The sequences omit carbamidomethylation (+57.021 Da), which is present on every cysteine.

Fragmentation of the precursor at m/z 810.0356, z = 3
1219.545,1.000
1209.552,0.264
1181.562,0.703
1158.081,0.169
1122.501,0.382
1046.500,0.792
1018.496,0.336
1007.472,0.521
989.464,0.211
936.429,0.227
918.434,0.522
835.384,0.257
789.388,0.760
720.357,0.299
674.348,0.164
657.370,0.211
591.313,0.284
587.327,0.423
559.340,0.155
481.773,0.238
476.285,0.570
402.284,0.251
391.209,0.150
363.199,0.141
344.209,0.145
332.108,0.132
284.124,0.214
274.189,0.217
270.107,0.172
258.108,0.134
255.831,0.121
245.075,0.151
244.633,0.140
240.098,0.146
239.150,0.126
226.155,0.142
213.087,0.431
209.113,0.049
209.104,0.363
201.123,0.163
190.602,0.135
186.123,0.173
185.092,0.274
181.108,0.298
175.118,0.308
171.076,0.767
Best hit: RSFPVSDEQYPDATDEDLTSR
Match probability: 99%
Modified residues: none | Molecular formula: C102H154N28O41 | Precursor error: +1.0 ppm | Cleavages seen: 16 of 20 | From protein: Osteopontin (Spp1, P08721) | Protein positions: 157-177 | Precursor neutral mass: 2427.085 Da | Residues whose order the peaks leave open: R1-F3, S6-D7, T19-S20
What each peak is:
1219.545,1.000 y11
1209.552,0.264 b10
1181.562,0.703 a10
1158.081,0.169 unassigned
1122.501,0.382 y10
1046.500,0.792 b9
1018.496,0.336 a9
1007.472,0.521 y9
989.464,0.211 y9-H2O
936.429,0.227 y8
918.434,0.522 b8
835.384,0.257 y7
789.388,0.760 b7
720.357,0.299 y6
674.348,0.164 unassigned
657.370,0.211 unassigned
591.313,0.284 y5
587.327,0.423 b5
559.340,0.155 a5
481.773,0.238 unassigned
476.285,0.570 y4
402.284,0.251 unassigned
391.209,0.150 b3
363.199,0.141 y3
344.209,0.145 unassigned
332.108,0.132 SDE internal
284.124,0.214 PDA internal
274.189,0.217 unassigned
270.107,0.172 unassigned
258.108,0.134 EQ internal
255.831,0.121 unassigned
245.075,0.151 unassigned
244.633,0.140 b4++
240.098,0.146 EQ-H2O internal
239.150,0.126 unassigned
226.155,0.142 unassigned
213.087,0.431 PD internal
209.113,0.049 unassigned
209.104,0.363 unassigned
201.123,0.163 unassigned
190.602,0.135 unassigned
186.123,0.173 unassigned
185.092,0.274 PD-CO internal
181.108,0.298 unassigned
175.118,0.308 y1
171.076,0.767 unassigned

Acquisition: The origin of the sample is Rattus rattus. Exploratory bottom-up proteomics of rat limb bones to see how post-mortem conditions affect bone protein decay over short forensic timescales. Whole carcasses and excised fleshed limbs were exposed on a plastic surface, and defleshed bones were buried in soil. Samples were retrieved at intervals over 28 weeks, with 0-week controls. Recorded for this sample: material: limb bone; extract: acid-insoluble guanidine hydrochloride extract. Digestion protease: trypsin. MS instrument: Q Exactive HF.